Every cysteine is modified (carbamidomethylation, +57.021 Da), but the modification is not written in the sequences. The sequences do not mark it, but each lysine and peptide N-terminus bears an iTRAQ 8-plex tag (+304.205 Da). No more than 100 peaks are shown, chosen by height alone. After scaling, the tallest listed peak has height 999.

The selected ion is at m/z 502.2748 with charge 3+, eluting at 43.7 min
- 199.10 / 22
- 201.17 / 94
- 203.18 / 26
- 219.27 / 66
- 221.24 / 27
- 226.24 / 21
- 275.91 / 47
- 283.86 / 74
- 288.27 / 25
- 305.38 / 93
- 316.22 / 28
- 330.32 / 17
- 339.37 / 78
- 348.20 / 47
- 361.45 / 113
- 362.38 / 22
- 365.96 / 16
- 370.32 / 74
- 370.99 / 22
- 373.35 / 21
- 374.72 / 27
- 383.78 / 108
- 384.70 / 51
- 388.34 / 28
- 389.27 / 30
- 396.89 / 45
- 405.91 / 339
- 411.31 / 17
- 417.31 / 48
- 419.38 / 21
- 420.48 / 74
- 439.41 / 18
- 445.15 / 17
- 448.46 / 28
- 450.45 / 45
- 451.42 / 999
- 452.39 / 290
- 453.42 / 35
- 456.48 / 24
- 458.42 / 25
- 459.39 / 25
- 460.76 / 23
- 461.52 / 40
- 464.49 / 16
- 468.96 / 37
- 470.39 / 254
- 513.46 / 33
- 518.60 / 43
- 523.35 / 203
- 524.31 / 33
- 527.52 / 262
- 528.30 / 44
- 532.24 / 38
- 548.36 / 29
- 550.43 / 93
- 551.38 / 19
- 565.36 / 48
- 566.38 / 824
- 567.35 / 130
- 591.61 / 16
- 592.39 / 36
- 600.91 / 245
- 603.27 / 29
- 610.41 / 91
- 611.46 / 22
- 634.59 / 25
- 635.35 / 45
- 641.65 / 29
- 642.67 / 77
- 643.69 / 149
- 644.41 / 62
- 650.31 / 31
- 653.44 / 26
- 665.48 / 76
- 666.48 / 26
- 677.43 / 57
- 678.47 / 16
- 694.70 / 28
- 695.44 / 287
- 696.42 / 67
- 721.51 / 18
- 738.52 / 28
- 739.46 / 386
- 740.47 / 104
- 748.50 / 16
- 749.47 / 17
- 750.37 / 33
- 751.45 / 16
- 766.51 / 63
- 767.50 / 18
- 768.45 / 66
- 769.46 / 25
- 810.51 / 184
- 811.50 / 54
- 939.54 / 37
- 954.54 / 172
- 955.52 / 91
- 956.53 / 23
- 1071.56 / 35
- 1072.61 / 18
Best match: FASEAEDK
How sure: high
Error: -0.3 ppm
Explained intensity: 57%
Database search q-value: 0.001
Measured neutral mass: 1503.803 Da
What each peak is: 361.45 b_4-H2O++, 383.78 y_4++, 405.91 b_5++, 451.42 y_1, 470.39 b_6++, 523.35 b_2, 524.31 b_2 M+1, 527.52 y_7++, 548.36 y_2-H2O, 566.38 y_2, 567.35 y_2 M+1, 592.39 b_3-H2O, 610.41 b_3, 611.46 b_3 M+1, 677.43 y_3-H2O, 678.47 y_3-H2O M+1, 695.44 y_3, 696.42 y_3 M+1, 739.46 b_4, 740.47 b_4 M+1, 766.51 y_4, 767.50 y_4 M+1, 810.51 b_5, 811.50 b_5 M+1, 939.54 b_6

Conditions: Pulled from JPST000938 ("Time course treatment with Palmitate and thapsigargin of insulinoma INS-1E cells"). Taxon: Rattus rattus. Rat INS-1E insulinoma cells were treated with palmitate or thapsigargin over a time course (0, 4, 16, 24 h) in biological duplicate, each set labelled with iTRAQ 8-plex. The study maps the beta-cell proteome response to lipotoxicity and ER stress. Recorded for this sample: material: INS-1E insulinoma cells; strain: INS-1E. The sample was digested using trypsin. Tandem mass spectra were obtained on LTQ Orbitrap Velos by means of CID fragmentation. Low-resolution MS/MS; allow 0.5 m/z on fragment masses.